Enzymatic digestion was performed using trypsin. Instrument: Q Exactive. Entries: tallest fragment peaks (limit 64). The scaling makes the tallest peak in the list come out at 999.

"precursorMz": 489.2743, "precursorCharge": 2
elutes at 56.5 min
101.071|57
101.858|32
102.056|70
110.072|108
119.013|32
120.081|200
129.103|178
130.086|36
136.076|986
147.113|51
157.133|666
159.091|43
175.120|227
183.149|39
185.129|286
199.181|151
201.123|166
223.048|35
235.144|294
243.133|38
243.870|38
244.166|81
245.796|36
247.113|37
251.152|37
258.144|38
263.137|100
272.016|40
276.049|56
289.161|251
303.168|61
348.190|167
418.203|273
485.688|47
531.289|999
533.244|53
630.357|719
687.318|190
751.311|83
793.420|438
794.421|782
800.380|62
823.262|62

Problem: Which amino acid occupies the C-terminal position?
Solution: R, that is, arginine.

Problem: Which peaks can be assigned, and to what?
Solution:
* 102.056 = immonium E
* 136.076 = immonium Y
* 157.133 = a2
* 175.120 = y1
* 185.129 = b2
* 235.144 = int YV-CO
* 243.133 = int LE
* 263.137 = int YV
* 289.161 = y3
* 348.190 = b3
* 418.203 = y4
* 531.289 = y5
* 630.357 = y6
* 793.420 = y7

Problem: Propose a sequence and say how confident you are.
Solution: ALYVLEGGR (0.99)

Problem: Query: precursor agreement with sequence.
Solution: Since the calculated m/z is 489.2744, the error works out to -0.1 ppm.

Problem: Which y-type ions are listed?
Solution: y1, y3, y4, y5, y6 and y7.

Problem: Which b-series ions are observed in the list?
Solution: b2 and b3.